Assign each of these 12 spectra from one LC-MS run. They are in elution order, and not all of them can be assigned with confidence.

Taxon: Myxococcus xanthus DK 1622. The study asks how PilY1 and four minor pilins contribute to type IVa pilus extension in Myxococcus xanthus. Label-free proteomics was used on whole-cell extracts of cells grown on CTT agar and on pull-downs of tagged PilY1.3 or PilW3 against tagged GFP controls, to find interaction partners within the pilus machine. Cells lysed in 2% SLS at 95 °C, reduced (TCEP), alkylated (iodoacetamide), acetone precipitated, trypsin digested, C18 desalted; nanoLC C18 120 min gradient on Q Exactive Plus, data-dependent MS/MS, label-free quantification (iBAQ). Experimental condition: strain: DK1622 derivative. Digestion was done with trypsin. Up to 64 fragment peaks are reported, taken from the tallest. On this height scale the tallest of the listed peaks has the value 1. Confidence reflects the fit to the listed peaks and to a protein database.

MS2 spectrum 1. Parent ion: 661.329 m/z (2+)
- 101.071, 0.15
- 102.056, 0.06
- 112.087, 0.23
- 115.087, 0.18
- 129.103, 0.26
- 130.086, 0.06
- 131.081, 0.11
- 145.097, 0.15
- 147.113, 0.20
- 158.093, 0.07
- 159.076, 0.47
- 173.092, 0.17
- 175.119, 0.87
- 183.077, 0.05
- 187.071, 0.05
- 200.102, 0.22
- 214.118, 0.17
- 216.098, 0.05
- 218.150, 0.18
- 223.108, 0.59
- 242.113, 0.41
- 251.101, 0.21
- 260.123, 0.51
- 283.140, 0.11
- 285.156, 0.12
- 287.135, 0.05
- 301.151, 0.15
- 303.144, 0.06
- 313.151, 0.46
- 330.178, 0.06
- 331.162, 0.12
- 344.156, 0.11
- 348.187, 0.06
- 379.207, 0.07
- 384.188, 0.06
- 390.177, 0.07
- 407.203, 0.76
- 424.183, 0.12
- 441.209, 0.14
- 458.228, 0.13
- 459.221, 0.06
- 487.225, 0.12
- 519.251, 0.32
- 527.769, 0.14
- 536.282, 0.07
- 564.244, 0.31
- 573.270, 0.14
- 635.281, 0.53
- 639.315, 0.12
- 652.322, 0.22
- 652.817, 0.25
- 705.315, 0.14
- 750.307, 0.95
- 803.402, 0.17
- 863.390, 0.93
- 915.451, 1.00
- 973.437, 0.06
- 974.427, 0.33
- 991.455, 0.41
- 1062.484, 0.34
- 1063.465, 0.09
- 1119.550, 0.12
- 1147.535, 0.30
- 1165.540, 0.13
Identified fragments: 175.119 -> y1 +R, 519.251 -> y5, 705.315 -> y7 +GE, 915.451 -> y9 +PL, 458.228 -> y9++, 536.282 -> y10++ +R, 251.101 -> b2 +SY, 407.203 -> b3 +R, 803.402 -> b7, 1147.535 -> b11, 158.093 -> y1-NH3, 287.135 -> y2-NH3, 344.156 -> y3-NH3, 527.769 -> y10-NH3++, 390.177 -> b3-NH3, 487.225 -> b4-NH3, 223.108 -> a2, 379.207 -> a3, 652.322 -> precursor-H2O++, 652.817 -> precursor-NH3++, 216.098 -> internal GTG, 102.056 -> immonium E, 112.087 -> immonium R-NH3
Best match: SYRPLGEGTGER [90%]
Mods: none | Protein's organism: Myxococcus xanthus | Precursor neutral mass: 1320.643 Da
Another precursor seems to contribute: TGTAQLDAGC(+57.02)EAK (2+), giving 147.113 -> y1, 159.076 -> b2, 218.150 -> y2, 260.123 -> b3, 331.162 -> b4, 459.221 -> b5, 564.244 -> y5, 635.281 -> y6, 750.307 -> y7, 863.390 -> y8, 991.455 -> y9, 1062.484 -> y10

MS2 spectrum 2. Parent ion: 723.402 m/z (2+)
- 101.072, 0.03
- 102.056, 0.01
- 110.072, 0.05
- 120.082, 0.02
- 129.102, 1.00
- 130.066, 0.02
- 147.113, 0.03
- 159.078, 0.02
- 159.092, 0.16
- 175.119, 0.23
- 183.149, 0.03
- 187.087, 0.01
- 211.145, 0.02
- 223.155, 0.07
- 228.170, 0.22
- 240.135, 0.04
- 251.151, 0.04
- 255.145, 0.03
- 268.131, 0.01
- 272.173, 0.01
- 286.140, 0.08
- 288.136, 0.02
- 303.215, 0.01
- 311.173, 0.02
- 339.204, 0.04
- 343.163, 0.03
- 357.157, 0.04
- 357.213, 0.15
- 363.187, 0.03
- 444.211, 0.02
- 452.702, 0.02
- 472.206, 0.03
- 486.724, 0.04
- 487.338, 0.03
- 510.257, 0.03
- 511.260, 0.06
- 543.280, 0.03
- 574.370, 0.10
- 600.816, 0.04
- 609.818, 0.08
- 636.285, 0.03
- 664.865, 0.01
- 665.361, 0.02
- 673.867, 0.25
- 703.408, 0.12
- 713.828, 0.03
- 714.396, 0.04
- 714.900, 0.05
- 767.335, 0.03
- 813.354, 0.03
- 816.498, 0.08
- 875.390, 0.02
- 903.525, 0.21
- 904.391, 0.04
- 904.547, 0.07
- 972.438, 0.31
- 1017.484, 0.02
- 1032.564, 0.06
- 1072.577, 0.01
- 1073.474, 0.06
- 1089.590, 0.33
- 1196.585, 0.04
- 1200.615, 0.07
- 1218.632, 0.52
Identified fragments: 175.119 -> y1 +R, 303.215 -> y2 +K, 487.338 -> y4 +AL, 574.370 -> y5 +S, 703.408 -> y6 +E, 816.498 -> y7 +I, 903.525 -> y8 +S, 1032.564 -> y9 +E, 1089.590 -> y10 +G, 1218.632 -> y11 +E, 609.818 -> y11++, 673.867 -> y12++ +K, 228.170 -> b2 +VK, 357.213 -> b3 +E, 543.280 -> b5 +GE, 1072.577 -> y10-NH3, 1200.615 -> y11-H2O, 600.816 -> y11-H2O++, 664.865 -> y12-H2O++, 665.361 -> y12-NH3++, 211.145 -> b2-NH3, 339.204 -> b3-H2O, 714.396 -> precursor-H2O++, 159.078 -> internal SA, 444.211 -> internal KEGE, 102.056 -> immonium E, 714.900 -> precursor-H2O++ M+1
Best match: VKEGESIESALKR [99%]
Mods: none | Protein's organism: Myxococcus xanthus | Precursor neutral mass: 1444.789 Da

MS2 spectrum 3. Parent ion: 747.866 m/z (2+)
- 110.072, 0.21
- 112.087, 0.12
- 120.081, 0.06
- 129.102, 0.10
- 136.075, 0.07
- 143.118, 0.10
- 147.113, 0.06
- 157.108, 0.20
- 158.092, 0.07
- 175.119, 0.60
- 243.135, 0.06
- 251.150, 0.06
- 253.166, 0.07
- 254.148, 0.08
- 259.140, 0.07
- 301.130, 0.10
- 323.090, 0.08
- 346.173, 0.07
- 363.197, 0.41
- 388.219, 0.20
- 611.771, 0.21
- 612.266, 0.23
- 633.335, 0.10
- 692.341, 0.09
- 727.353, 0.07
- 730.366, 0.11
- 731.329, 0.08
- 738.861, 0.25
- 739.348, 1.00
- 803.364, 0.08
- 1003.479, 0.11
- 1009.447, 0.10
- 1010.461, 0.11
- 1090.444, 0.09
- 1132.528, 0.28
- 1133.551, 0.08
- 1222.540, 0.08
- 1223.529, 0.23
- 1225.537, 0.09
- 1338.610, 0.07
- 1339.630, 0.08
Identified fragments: 175.119 -> y1 +R, 363.197 -> y3 +ST, 1225.537 -> y11, 1338.610 -> y12 +L, 803.364 -> b7, 1003.479 -> b9 +SL, 1132.528 -> b10 +E, 157.108 -> y1-H2O, 158.092 -> y1-NH3, 259.140 -> y2-NH3, 346.173 -> y3-NH3, 253.166 -> b2-NH3, 738.861 -> precursor-H2O++, 739.348 -> precursor-NH3++, 243.135 -> internal LE, 112.087 -> immonium R-NH3
Best match: RLGMSEESLESTR [99%]
Mods: none | Protein's organism: Myxococcus xanthus | Precursor neutral mass: 1493.717 Da

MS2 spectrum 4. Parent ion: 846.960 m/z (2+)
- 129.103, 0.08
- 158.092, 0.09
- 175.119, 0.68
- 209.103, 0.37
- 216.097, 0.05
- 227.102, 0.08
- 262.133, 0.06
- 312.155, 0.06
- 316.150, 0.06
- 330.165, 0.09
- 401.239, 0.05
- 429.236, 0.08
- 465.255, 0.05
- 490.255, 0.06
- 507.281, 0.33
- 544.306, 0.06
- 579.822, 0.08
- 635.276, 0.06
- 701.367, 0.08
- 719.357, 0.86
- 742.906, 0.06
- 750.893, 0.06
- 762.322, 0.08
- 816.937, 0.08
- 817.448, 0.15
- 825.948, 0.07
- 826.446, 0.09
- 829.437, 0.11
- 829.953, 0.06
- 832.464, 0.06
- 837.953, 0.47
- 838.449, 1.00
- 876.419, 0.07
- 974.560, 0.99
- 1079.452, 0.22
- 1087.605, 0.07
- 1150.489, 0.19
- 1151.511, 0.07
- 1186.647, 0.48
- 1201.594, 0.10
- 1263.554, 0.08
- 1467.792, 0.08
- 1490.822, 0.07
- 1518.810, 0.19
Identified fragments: 175.119 -> y1 +R, 974.560 -> y10, 1186.647 -> y12 +PD, 742.906 -> y15++ +AAR, 209.103 -> b2 +HA, 507.281 -> b5 +AAR, 719.357 -> b7 +PD, 1087.605 -> b11, 544.306 -> b11++, 579.822 -> b12++ +A, 1518.810 -> b16, 158.092 -> y1-NH3, 1467.792 -> y15-NH3, 262.133 -> b3-H2O, 490.255 -> b5-NH3, 701.367 -> b15-H2O++, 750.893 -> b16-H2O++, 837.953 -> precursor-H2O++, 838.449 -> precursor-NH3++
Best match: HAAARPDALALASSSVR [90%]
Mods: none | Protein's organism: Myxococcus xanthus | Precursor neutral mass: 1691.905 Da
Another precursor seems to contribute: LTDVLAGC(+57.02)GAEQTSGGR (2+), giving 330.165 -> b3, 429.236 -> b4, 1079.452 -> y11, 1150.489 -> y12

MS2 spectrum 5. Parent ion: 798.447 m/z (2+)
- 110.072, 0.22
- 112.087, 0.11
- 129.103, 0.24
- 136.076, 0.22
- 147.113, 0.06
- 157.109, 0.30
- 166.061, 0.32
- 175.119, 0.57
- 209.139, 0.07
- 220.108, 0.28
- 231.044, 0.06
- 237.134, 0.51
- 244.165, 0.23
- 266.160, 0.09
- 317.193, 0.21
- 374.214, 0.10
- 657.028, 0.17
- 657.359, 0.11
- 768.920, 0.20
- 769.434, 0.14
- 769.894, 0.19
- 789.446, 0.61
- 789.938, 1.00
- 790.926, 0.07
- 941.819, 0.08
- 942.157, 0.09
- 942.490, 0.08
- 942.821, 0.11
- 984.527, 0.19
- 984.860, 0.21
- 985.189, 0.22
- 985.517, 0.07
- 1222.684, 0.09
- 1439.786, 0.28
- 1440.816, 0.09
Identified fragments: 175.119 -> y1 +R, 374.214 -> y3 +QA, 1439.786 -> y14, 1222.684 -> b12, 157.109 -> y1-H2O, 237.134 -> b2-NH3, 789.446 -> precursor-H2O++, 789.938 -> precursor-NH3++, 112.087 -> immonium R-NH3
Best match: RPLSVSPSVVAEQAR [60%]; else something else [40%]
Precursor neutral mass: 1594.879 Da

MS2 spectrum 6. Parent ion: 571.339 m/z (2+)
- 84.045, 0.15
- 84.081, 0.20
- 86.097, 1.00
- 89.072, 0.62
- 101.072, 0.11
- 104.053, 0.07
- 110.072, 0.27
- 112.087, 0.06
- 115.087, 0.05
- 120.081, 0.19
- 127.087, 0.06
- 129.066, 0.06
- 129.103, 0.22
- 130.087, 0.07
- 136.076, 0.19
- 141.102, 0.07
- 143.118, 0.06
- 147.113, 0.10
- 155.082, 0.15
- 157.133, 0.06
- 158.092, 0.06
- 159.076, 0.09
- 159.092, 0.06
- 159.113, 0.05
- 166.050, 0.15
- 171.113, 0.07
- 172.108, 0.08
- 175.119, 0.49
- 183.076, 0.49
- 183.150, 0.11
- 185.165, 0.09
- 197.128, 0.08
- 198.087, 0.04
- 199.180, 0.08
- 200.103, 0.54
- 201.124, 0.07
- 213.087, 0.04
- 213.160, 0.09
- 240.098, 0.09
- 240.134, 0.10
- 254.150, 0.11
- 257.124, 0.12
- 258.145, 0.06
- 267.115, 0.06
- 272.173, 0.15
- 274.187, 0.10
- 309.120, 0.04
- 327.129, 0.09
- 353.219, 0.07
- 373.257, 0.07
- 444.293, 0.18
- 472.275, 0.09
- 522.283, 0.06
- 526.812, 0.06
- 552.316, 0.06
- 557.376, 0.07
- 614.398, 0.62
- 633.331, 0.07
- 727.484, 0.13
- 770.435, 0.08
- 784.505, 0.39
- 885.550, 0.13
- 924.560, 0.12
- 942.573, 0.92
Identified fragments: 175.119 -> y1 +R, 274.187 -> y2 +V, 373.257 -> y3 +V, 444.293 -> y4 +A, 557.376 -> y5 +L, 614.398 -> y6 +G, 727.484 -> y7 +L, 784.505 -> y8 +G, 885.550 -> y9 +T, 942.573 -> y10 +G, 200.103 -> b2 +AQ, 257.124 -> b3 +G, 158.092 -> y1-NH3, 924.560 -> y10-H2O, 526.812 -> y11-H2O++, 183.076 -> b2-NH3, 240.098 -> b3-NH3, 172.108 -> a2, 143.118 -> internal GL-CO, 159.076 -> internal GT, 171.113 -> internal GL, 84.045 -> immonium Q-NH3, 86.097 -> immonium L/I, 101.072 -> immonium Q, 112.087 -> immonium R-NH3
Best match: AQGTGLGLAVVR [99%]
Mods: none | Protein's organism: Myxococcus xanthus | Precursor neutral mass: 1140.663 Da

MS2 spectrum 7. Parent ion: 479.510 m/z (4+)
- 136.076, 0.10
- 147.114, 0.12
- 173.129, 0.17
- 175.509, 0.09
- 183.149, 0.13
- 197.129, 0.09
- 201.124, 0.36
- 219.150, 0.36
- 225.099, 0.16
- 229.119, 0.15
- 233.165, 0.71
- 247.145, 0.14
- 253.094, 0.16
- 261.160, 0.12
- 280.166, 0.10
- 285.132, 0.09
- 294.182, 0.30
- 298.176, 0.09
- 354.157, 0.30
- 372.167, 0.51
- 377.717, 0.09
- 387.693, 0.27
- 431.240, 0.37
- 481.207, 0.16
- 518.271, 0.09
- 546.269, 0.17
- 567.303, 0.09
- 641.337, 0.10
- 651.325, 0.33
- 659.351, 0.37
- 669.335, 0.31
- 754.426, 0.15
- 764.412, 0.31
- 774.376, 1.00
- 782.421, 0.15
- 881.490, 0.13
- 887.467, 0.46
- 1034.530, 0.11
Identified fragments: 147.114 -> y1 +K, 294.182 -> y2 +F, 431.240 -> y3 +H, 546.269 -> y4 +D, 659.351 -> y5 +L, 774.376 -> y6 +D, 387.693 -> y6++, 887.467 -> y7 +L, 1034.530 -> y8 +F, 567.303 -> y9++ +V, 372.167 -> b3 +FSH, 669.335 -> b6 +PLS, 782.421 -> b7 +L, 881.490 -> b8 +V, 641.337 -> y5-H2O, 354.157 -> b3-H2O, 651.325 -> b6-H2O, 764.412 -> b7-H2O, 754.426 -> a7, 173.129 -> internal LS-CO, 201.124 -> internal LS, 219.150 -> internal VF-CO, 225.099 -> internal SH, 229.119 -> internal LD, 233.165 -> internal FL-CO, 247.145 -> internal VF, 253.094 -> internal DH, 261.160 -> internal FL, 280.166 -> internal PLS-H2O, 285.132 -> internal HF, 298.176 -> internal PLS, 481.207 -> internal DLDH
Best match: FSHPLSLVFLDLDHFK [99%]
Mods: none | Protein's organism: Myxococcus xanthus | Precursor neutral mass: 1914.011 Da

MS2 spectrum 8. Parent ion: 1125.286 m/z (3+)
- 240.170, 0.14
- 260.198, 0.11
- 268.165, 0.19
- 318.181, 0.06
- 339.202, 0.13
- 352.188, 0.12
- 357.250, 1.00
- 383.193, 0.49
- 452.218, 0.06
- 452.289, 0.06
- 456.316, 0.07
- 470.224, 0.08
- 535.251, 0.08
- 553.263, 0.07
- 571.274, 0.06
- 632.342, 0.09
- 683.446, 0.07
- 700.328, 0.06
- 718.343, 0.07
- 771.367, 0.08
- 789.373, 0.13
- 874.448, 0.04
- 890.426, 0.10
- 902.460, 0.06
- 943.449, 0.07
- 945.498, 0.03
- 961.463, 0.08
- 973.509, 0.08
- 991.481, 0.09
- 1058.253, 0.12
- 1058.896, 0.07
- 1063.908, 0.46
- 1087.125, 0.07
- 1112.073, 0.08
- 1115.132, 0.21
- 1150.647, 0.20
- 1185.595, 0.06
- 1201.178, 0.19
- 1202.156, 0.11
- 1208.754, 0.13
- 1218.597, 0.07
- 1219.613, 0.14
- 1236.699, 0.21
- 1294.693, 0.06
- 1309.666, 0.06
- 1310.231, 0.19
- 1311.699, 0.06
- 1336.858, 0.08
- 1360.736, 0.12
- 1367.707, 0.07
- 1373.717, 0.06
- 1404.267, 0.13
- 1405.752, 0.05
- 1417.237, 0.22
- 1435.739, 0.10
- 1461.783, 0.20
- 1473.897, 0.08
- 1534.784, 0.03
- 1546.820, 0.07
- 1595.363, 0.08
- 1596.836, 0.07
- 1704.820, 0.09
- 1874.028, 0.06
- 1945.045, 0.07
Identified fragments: 260.198 -> y2 +LK, 357.250 -> y3 +P, 456.316 -> y4 +V, 683.446 -> y6 +NL, 1208.754 -> y11, 1336.858 -> y12 +K, 1473.897 -> y13 +H, 1115.132 -> y21++, 1150.647 -> y22++ +A, 1201.178 -> y23++ +T, 1236.699 -> y24++ +A, 1310.231 -> y25++ +F, 1360.736 -> y26++ +T, 1404.267 -> y27++ +S, 1461.783 -> y28++ +D, 1546.820 -> y30++ +GI, 1595.363 -> y31++ +P, 1063.908 -> y31+++, 339.202 -> b4, 452.289 -> b5 +I, 902.460 -> b9, 973.509 -> b10 +A, 945.498 -> a10, 268.165 -> internal LPG, 383.193 -> internal PGID, 470.224 -> internal PGIDS, 571.274 -> internal PGIDST
Best match: ALPGIDSTFATAGGGVQEEVHKGELLINLVPLK [99%]
Mods: none | Protein's organism: Myxococcus xanthus | Precursor neutral mass: 3372.836 Da

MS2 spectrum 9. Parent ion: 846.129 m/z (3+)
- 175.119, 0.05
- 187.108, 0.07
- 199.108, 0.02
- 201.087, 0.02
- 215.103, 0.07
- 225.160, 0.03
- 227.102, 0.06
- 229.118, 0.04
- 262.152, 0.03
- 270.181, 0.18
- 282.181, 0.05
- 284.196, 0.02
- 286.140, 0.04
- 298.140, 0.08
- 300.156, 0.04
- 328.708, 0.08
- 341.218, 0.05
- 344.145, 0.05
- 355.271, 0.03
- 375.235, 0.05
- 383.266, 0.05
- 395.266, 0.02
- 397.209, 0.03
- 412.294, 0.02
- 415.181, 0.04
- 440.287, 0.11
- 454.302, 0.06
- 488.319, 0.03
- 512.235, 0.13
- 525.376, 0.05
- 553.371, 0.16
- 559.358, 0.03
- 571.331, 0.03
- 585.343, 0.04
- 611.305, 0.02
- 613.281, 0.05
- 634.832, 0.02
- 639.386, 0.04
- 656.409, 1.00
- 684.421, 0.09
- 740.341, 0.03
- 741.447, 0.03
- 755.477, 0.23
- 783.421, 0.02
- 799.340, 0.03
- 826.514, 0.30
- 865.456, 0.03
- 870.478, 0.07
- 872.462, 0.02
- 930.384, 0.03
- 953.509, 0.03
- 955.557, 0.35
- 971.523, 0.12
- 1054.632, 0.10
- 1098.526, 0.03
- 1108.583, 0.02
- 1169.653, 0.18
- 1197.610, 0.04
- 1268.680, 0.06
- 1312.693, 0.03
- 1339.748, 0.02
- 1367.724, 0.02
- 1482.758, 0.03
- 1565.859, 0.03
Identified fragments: 175.119 -> y1 +R, 262.152 -> y2 +S, 375.235 -> y3 +I, 488.319 -> y4 +I, 559.358 -> y5 +A, 656.409 -> y6 +P, 328.708 -> y6++, 755.477 -> y7 +V, 826.514 -> y8 +A, 955.557 -> y9 +E, 1054.632 -> y10 +V, 1169.653 -> y11 +D, 1339.748 -> y13 +AV, 1565.859 -> y15 +PE, 270.181 -> b3 +AVV, 383.266 -> b4 +L, 440.287 -> b5 +G, 553.371 -> b6 +L, 870.478 -> b9 +MGE, 971.523 -> b10 +T, 1197.610 -> b12 +PE, 1367.724 -> b14 +AV, 1482.758 -> b15 +D, 639.386 -> y6-NH3, 953.509 -> b10-H2O, 355.271 -> a4, 412.294 -> a5, 525.376 -> a6, 1268.680 -> precursor++, 187.108 -> internal VD-CO, 199.108 -> internal TP, 201.087 -> internal EA, 215.103 -> internal VD, 227.102 -> internal PE, 229.118 -> internal VE, 282.181 -> internal PAI, 284.196 -> internal LGL, 286.140 -> internal AVD, 298.140 -> internal PEA, 300.156 -> internal EAV, 344.145 -> internal DVE, 395.266 -> internal PAII, 397.209 -> internal PEAV, 415.181 -> internal EAVD, 512.235 -> internal PEAVD, 611.305 -> internal PEAVDV
Best match: AVVLGLMGETPEAVDVEAVPAIISR [99%]
Mods: none | Protein's organism: Myxococcus xanthus | Precursor neutral mass: 2535.365 Da

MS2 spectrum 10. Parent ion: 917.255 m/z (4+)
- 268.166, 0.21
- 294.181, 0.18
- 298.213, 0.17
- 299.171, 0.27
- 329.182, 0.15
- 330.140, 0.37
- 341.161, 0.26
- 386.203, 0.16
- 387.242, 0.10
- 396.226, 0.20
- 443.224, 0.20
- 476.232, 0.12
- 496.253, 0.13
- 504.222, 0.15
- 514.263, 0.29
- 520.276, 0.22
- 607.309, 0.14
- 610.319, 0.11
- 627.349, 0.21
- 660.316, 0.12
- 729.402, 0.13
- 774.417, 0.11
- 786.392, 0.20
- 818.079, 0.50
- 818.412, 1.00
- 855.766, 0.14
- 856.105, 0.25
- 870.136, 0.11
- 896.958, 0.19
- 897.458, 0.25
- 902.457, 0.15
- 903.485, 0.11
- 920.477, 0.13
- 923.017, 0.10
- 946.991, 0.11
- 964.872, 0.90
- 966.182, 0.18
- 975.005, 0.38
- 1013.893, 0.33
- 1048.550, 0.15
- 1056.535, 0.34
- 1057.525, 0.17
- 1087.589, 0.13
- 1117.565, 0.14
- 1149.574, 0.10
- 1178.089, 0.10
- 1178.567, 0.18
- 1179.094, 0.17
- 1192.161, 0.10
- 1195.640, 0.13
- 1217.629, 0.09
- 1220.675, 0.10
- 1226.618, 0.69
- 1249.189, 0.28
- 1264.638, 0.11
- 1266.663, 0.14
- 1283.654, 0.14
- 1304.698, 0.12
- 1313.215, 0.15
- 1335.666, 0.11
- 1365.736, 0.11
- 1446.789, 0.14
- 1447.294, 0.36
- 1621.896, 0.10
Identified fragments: 294.181 -> y2 +FK, 520.276 -> y4 +PE, 607.309 -> y5 +S, 396.226 -> y7++ +AL, 920.477 -> y8 +E, 1048.550 -> y9 +K, 1195.640 -> y10 +F, 1266.663 -> y11 +A, 1365.736 -> y12 +V, 1621.896 -> y15 +GKA, 1192.161 -> y22++, 1220.675 -> y23++ +G, 1249.189 -> y24++ +G, 1313.215 -> y25++ +Q, 1446.789 -> y28++ +PGI, 964.872 -> y28+++, 1013.893 -> y29+++ +F, 299.171 -> b3 +AIN, 386.203 -> b4 +S, 514.263 -> b5 +Q, 627.349 -> b6 +I, 774.417 -> b7 +F, 1283.654 -> b13, 902.457 -> y8-H2O, 1304.698 -> y25-NH3++, 496.253 -> b5-H2O, 610.319 -> b6-NH3, 268.166 -> internal PGI, 329.182 -> internal SQI, 330.140 -> internal NSQ, 443.224 -> internal INSQ, 1447.294 -> y28++ M+1
Best match: AINSQIFPGIQGGPLMHVIAGKAVAFKEALSPEFK [99%]
Mods: none | Protein's organism: Myxococcus xanthus | Precursor neutral mass: 3664.991 Da

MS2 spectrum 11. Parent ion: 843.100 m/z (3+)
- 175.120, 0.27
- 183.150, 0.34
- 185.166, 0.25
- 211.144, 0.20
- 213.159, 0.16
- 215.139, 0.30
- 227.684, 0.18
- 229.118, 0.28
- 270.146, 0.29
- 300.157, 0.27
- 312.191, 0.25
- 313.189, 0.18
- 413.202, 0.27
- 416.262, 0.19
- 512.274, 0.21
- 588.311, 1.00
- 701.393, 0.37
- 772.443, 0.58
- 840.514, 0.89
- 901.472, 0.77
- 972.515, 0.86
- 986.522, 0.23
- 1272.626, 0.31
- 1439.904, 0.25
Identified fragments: 175.120 -> y1 +R, 416.262 -> y4 +AIG, 588.311 -> y6 +GD, 701.393 -> y7 +L, 772.443 -> y8 +A, 901.472 -> y9 +E, 972.515 -> y10 +A, 1272.626 -> y12 +NW, 413.202 -> b4-H2O, 512.274 -> b5-H2O, 215.139 -> a2, 183.150 -> internal PL-CO, 211.144 -> internal PL, 270.146 -> internal TPA, 300.157 -> internal DAI, 312.191 -> internal PLT
Best match: ELSTVPLTPAM(+15.99)VNWAEALGDAIGR [90%]
Mods: oxidation on M11 | Protein's organism: Myxococcus xanthus | Precursor neutral mass: 2526.278 Da

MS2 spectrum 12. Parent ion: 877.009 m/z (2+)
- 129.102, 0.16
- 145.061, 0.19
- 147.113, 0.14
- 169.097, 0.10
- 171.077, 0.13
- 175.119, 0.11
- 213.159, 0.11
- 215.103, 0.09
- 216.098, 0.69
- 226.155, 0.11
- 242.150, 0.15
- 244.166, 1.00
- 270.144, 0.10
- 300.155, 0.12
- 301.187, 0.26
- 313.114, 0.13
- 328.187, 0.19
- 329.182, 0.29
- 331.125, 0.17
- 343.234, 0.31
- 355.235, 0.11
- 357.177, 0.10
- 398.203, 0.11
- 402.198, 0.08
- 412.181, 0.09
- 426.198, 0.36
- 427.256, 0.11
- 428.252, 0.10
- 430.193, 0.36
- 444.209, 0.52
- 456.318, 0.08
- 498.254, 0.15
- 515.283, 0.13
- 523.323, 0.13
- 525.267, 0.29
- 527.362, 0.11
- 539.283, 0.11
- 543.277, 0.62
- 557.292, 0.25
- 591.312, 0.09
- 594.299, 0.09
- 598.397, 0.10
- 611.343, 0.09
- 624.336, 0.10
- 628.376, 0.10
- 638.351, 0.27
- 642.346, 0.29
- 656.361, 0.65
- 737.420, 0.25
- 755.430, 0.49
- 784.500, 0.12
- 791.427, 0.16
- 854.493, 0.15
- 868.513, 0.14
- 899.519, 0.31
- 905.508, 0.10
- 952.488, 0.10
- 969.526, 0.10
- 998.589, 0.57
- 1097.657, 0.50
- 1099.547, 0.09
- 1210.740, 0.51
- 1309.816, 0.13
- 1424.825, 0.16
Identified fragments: 147.113 -> y1 +K, 244.166 -> y2 +P, 343.234 -> y3 +V, 456.318 -> y4 +L, 598.397 -> y6 +AA, 784.500 -> y8 +SV, 899.519 -> y9 +D, 998.589 -> y10 +V, 1097.657 -> y11 +V, 1210.740 -> y12 +L, 1309.816 -> y13 +V, 1424.825 -> y14 +D, 145.061 -> b2 +SG, 216.098 -> b3 +A, 329.182 -> b4 +I, 444.209 -> b5 +D, 543.277 -> b6 +V, 656.361 -> b7 +L, 755.430 -> b8 +V, 854.493 -> b9 +V, 969.526 -> b10 +D, 129.102 -> y1-H2O, 226.155 -> y2-H2O, 426.198 -> b5-H2O, 525.267 -> b6-H2O, 638.351 -> b7-H2O, 737.420 -> b8-H2O, 301.187 -> a4, 515.283 -> a6, 213.159 -> internal VL, 215.103 -> internal DV, 242.150 -> internal GAI, 300.155 -> internal AID, 328.187 -> internal IDV, 355.235 -> internal VAAL, 357.177 -> internal GAID, 427.256 -> internal DVLV
Best match: SGAIDVLVVDSVAALVPK [99%]
Mods: none | Precursor neutral mass: 1752.003 Da